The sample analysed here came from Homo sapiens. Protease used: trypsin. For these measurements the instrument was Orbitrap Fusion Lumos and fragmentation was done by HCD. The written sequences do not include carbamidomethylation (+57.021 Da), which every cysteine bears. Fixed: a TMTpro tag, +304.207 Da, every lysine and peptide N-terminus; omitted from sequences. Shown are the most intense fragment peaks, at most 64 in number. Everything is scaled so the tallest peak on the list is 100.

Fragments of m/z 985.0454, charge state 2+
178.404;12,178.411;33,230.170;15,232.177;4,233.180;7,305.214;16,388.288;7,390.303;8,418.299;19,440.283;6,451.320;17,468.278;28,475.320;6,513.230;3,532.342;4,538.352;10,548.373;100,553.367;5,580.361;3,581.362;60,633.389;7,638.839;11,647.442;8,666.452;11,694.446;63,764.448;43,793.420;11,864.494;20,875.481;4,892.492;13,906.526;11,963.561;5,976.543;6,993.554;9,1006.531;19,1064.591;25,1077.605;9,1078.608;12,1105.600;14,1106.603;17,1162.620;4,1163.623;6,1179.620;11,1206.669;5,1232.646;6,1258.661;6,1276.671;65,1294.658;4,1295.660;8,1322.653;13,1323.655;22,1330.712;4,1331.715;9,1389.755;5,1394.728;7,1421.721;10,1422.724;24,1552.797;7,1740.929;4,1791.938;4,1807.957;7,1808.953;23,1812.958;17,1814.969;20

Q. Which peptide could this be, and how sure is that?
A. LGGTCVNVGCVPK, probability 0.99

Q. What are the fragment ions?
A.
451.320	y1
548.373	y2
647.442	y3
864.494	y5
963.561	y6
1077.605	y7
418.299	b1
475.320	b2
532.342	b3
633.389	b4
793.420	b5
892.492	b6
1006.531	b7
1105.600	b8
1162.620	b9
1322.653	b10
1421.721	b11
390.303	a1
1294.658	a10
976.543	p-17^2
305.214	whole tag
1078.608	y7 isotope
1106.603	b8 isotope
1163.623	b9 isotope

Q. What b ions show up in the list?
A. b1, b2, b3, b4, b5, b6, b7, b8, b9, b10 and b11.

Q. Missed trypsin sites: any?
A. None were missed.

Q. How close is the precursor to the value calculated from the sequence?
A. Compared with the calculated m/z (985.0464), the error amounts to -1.0 ppm.

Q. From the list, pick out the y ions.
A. y1, y2, y3, y5, y6 and y7.